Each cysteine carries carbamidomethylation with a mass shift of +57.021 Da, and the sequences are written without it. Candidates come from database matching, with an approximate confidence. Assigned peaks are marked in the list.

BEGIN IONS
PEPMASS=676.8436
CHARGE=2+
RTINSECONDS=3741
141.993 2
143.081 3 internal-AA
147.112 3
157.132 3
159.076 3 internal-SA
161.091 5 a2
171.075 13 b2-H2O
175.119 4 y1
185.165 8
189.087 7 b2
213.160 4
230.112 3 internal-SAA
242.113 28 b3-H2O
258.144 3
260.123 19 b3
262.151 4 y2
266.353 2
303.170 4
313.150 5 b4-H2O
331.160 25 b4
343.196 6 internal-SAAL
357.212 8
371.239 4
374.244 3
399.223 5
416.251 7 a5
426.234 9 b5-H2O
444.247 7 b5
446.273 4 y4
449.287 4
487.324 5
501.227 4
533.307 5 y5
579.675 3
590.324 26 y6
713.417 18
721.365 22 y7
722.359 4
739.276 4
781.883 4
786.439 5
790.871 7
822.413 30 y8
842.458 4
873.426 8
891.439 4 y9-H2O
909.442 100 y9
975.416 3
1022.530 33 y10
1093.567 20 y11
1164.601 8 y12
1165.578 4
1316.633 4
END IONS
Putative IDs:
1) TSAALSTMGSAISR | 99%
Error: -2.9 ppm; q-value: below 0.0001
Another precursor seems to contribute: VLVHPPQDGEDEPELVQK, charge 3, m/z 677.01; its peaks: y1 147.11; b2 213.16; b4 449.29; y4 487.32; y6 713.42; y7 842.46

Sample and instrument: The biological material was derived from Cricetulus griseus. Experimental condition: strain: CHO-K1 (monoclonal antibody producing); material: cells; medium: SFM-II; treatment: temperature shift to 31 °C. Digestion enzyme: trypsin. These are HCD spectra acquired on Orbitrap Eclipse.